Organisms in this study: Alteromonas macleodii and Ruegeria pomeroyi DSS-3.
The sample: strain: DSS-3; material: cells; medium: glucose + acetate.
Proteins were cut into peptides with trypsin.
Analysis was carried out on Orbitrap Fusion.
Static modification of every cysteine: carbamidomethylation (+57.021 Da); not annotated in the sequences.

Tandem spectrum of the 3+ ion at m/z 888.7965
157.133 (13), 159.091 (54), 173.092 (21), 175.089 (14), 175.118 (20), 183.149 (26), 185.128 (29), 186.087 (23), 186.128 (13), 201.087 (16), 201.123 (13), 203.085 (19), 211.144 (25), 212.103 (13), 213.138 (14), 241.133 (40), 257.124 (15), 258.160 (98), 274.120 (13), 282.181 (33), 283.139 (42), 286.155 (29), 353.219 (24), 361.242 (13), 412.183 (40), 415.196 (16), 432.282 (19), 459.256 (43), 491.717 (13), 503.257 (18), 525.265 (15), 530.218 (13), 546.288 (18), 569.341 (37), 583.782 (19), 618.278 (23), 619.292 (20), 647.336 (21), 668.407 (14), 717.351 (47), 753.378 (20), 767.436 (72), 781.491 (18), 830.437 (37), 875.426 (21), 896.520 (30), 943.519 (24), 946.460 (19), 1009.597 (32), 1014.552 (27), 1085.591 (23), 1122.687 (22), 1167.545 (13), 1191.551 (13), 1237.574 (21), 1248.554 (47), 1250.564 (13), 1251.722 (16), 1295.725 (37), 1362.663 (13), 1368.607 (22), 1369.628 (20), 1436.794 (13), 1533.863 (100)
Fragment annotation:
ion	m/z
immonium W	159.091
int. AQG	257.124
a2	258.160
int. PGQ	283.139
b2	286.155
y3	361.242
int. PGQE	412.183
b3	415.196
y4	432.282
int. PGQEL	525.265
b4	530.218
y5	569.341
y6	668.407
y14²⁺	767.436
y7	781.491
y8	896.520
y18-NH3²⁺	943.519
y9	1009.597
y10	1122.687
y11	1251.722
y13	1436.794
y14	1533.863
ID: WVEDMTAQGLPGQELLDLVHATLK [very strong, 99%]
Matched intensity: 44%
Cleavages seen: 14 of 23
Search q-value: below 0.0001
Stretches of unproven order: W1-V2, M5-L10, G12-Q13, T22-K24